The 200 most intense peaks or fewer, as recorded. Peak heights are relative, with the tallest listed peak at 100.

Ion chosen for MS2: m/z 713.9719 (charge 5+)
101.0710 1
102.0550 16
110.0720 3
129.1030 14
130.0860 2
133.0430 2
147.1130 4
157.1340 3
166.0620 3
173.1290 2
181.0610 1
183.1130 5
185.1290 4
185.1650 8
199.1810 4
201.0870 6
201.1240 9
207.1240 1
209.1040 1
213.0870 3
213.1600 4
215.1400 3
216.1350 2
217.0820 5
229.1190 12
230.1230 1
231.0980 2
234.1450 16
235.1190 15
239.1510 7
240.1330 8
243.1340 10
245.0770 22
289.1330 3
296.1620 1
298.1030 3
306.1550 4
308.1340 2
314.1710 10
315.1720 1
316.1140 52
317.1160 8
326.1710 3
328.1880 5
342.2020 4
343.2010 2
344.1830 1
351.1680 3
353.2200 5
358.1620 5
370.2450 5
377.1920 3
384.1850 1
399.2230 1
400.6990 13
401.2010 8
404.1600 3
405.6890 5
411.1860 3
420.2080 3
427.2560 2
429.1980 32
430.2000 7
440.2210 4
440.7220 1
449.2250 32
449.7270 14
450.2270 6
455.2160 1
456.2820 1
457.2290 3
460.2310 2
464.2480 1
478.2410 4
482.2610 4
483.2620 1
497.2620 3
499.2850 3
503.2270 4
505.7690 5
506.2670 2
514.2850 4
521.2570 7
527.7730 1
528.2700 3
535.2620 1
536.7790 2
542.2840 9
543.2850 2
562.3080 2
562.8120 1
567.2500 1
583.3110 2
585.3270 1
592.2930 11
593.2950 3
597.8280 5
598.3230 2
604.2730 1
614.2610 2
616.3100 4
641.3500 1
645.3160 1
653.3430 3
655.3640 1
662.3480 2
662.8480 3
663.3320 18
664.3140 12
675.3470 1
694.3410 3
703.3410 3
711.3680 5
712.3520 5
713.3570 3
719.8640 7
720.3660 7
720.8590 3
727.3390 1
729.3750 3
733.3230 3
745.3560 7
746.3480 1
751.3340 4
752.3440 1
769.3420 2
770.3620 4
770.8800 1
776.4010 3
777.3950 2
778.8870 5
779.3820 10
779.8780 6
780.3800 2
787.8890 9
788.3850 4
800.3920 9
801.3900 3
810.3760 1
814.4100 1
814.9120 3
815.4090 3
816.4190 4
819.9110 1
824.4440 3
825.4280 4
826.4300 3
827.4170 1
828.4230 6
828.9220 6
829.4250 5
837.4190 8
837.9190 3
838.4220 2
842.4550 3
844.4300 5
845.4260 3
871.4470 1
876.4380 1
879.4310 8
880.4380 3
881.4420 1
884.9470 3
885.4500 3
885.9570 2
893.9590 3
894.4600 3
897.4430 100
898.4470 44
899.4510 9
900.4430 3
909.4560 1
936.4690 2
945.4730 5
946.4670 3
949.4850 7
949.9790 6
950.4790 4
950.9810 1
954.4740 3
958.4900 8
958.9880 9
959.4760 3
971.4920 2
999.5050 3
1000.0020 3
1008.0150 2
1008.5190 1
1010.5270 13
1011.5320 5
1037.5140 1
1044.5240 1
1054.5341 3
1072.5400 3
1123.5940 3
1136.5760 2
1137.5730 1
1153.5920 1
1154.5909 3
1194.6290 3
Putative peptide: QKIETELETVC[+57.0215]KDVLEVLDEALIPHAATGESK (confident, 99%)
Mods: carbamidomethylation on C11
Theoretical neutral mass: 3564.8233 Da
Share of listed intensity explained: 84%
Backbone bonds with an ion: 24 of 31
Protein match: DNA damage checkpoint protein rad24 (nfh-1, V5IRL8)
Protein positions: 44-75
Order taken from the database: Q1-I3, T5-E6, V10-D13, G29-E30
Fragment ions: a1+ 101.07 | imm. E 102.06 | imm. H 110.07 | y1-H2O+ 129.10 | y1-NH3+ 130.09 | imm. C(cam) 133.04 | y1+ 147.11 | internal-AL-CO 157.13 | internal-TV-CO 173.13 | internal-TV-H2O 183.11 | internal-AL 185.13 | internal-VL-CO 185.17 | internal-EA 201.09 | internal-TV 201.12 | internal-PH-CO 207.12 | internal-HA 209.10 | internal-ET-H2O 213.09 | internal-VL 213.16 | internal-IE-CO 215.14 | y2-H2O+ 216.14 | internal-ES 217.08 | internal-EV 229.12 | internal-EV iso1 230.12 | internal-ET 231.10 | y2+ 234.15 | internal-PH 235.12 | b2-H2O+ 239.15 | b2-NH3+ 240.13 | internal-IE 243.13 | internal-DE 245.08 | internal-C[+57.0215]K 289.13 | internal-EAL-H2O 296.16 | internal-DEA-H2O 298.10 | internal-PHA 306.16 | internal-EAL 314.17 | internal-EAL iso1 315.17 | internal-DEA 316.11 | internal-DEA iso1 317.12 | internal-IET-H2O 326.17 | internal-DVL 328.19 | internal-VLE 342.20 | internal-IET 344.18 | b3-NH3+ 353.22 | internal-LDE 358.16 | b3+ 370.25 | internal-PHAA 377.19 | y8++ 400.70 | y8++ iso1 401.20 | internal-C[+57.0215]KD 404.16 | y4+ 420.21 | internal-EALI 427.26 | internal-LDEA 429.20 | internal-LDEA iso1 430.20 | y9-H2O++ 440.22 | y9-H2O++ iso1 440.72 | y9++ 449.23 | y9++ iso1 449.73 | y9++ iso2 450.23 | internal-KDVL 456.28 | internal-DVLE 457.23 | internal-PHAAT 478.24 | b4-NH3+ 482.26 | b4-NH3+ iso1 483.26 | b4+ 499.29 | internal-VC[+57.0215]KD 503.23 | y10++ 505.77 | y10++ iso1 506.27 | y5+ 521.26 | b9-H2O++ 527.77 | b9-NH3++ 528.27 | internal-PHAATG 535.26 | b9++ 536.78 | y11++ 562.31 | y11++ iso1 562.81 | b5-NH3+ 583.31 | y6+ 592.29 | y6+ iso1 593.30 | y12++ 597.83 | y7-H2O+ 645.32 | y13-H2O++ 653.34 | y13++ 662.35 | y13++ iso1 662.85 | y7+ 663.33 | b6-H2O+ 711.37 | b6-NH3+ 712.35 | b6-NH3+ iso1 713.36 | y14++ 719.86 | y14++ iso1 720.37 | b6+ 729.38 | y15++ 776.40 | b13-H2O++ 778.89 | b13-NH3++ 779.38 | b13-NH3++ iso1 779.88 | b13-NH3++ iso2 780.38 | b13++ 787.89 | b13++ iso1 788.39 | y8+ 800.39 | y8+ iso1 801.39 | b7-H2O+ 824.44 | b7-NH3+ 825.43 | b7-NH3+ iso1 826.43 | b14-H2O++ 828.42 | b14-H2O++ iso1 828.92 | b14-H2O++ iso2 829.43 | b14++ 837.42 | b14++ iso1 837.92 | b14++ iso2 838.42 | b7+ 842.46 | y9-H2O+ 879.43 | y9-H2O+ iso1 880.44 | y9-H2O+ iso2 881.44 | b15++ 893.96 | b15++ iso1 894.46 | y9+ 897.44 | y9+ iso1 898.45 | y9+ iso2 899.45 | b16-H2O++ 949.49 | b16-H2O++ iso1 949.98 | b16-H2O++ iso2 950.48 | b16-H2O++ iso3 950.98 | b8-NH3+ 954.47 | b16++ 958.49 | b16++ iso1 958.99 | b8+ 971.49 | b17-NH3++ 999.51 | b17-NH3++ iso1 1000.00 | b17++ 1008.02 | b17++ iso1 1008.52 | y10+ 1010.53 | y10+ iso1 1011.53 | b9-H2O+ 1054.53 | b9+ 1072.54 | b10-NH3+ 1154.59

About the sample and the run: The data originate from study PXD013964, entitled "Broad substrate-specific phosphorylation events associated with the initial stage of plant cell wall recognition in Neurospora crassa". The sample derives from Neurospora crassa. The study asks how Neurospora crassa changes protein phosphorylation in the first minutes after sensing plant cell wall-related sugars. Sucrose-grown wild-type mycelium was starved briefly, then shifted for 2 min to D-galacturonic acid plus L-rhamnose, D-glucose, D-xylose, cellobiose or glucomannodextrins, or kept for 1 h without carbon, with 4 biological replicates. Global proteome and IMAC-enriched phosphoproteome were measured label-free. Recorded for this sample: strain: FGSC 2489; genotype: wild type; medium: Vogel's salts, pre-grown on 2% sucrose; treatment: D-galacturonic acid + L-rhamnose; dose: 1 mM each; time: 2 minute. The digesting enzyme was trypsin. The data come from Q Exactive.